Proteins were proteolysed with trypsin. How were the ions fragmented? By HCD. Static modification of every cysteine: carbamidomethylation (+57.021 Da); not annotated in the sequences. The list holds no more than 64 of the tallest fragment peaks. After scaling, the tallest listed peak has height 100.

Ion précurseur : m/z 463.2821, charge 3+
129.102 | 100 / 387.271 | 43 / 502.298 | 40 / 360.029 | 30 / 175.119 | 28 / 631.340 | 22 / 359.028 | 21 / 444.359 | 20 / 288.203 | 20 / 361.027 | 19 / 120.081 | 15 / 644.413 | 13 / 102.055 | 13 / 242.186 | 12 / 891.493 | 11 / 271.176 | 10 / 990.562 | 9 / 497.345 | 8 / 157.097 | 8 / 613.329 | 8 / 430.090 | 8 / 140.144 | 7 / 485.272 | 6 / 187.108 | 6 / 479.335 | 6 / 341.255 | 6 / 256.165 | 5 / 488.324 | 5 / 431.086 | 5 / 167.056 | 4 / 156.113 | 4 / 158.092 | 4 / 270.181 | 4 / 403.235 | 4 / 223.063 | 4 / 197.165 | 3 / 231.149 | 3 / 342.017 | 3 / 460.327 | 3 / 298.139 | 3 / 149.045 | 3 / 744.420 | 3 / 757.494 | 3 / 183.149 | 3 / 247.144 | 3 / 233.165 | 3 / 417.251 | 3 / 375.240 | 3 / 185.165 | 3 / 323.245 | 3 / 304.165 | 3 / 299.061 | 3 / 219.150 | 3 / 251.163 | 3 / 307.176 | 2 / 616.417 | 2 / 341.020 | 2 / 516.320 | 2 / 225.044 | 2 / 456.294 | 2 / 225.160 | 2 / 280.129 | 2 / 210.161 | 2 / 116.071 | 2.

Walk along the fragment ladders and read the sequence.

Given a precursor m/z of 463.2821 and a charge of 3+, the neutral mass equals 1386.824 Da.

y series from the C-terminal end, starting value H2O + H+ (19.018):
y1 175.119: +156.101 = R
y2 288.203: +113.084 = L/I
y3 387.271: +99.068 = V
y4 502.298: +115.027 = possibly D
y5 631.340: +129.042 = E
y6 744.420: +113.080 = L/I
y7 891.493: +147.073 = F
y8 990.562: +99.069 = V
From: last y ion; to: whole peptide (MH+); difference: 397.27 = a gap (residues unknown)

b ions in order from the N-terminus, measured from a proton (1.007):
b? 157.097: +156.090 = a gap consistent with R, or G + V
b? 270.181: +113.084 = L/I
b? 497.345: +227.164 = a gap consistent with K + V
b? 644.413: +147.068 = F
b? 757.494: +113.081 = L/I

The complement of y 990.562 lies 128.10 from b 270.181: K

Sequence with mass gaps: <156.090>LKVFLE<115.027>VLR. L stands for leucine or isoleucine, which have the same mass.

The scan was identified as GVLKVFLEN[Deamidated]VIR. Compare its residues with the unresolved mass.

The gap of 156.090 is GV, calculated 156.090.
The gap of 115.027 is N[Deamidated], calculated 115.027.
The whole peptide comes to 1386.823 Da, against 1386.824 measured.

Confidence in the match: 99%
Fragment annotation: imm(E) = 102.055 | imm(F) = 120.081 | a_2 = 129.102 | b_2 = 157.097 | y_1-NH3 = 158.092 | y_1 = 175.119 | int VF-CO = 219.150 | a_3 = 242.186 | int VF = 247.144 | b_3 = 270.181 | y_2-NH3 = 271.176 | y_2 = 288.203 | int VLK = 341.255 | int KVF = 375.240 | y_3 = 387.271 | b_5-H2O = 479.335 | y_4-NH3 = 485.272 | int LKVF = 488.324 | b_5 = 497.345 | y_4 = 502.298 | y_5-H2O = 613.329 | a_6 = 616.417 | y_5 = 631.340 | b_6 = 644.413 | y_6 = 744.420 | b_7 = 757.494 | y_7 = 891.493 | y_8 = 990.562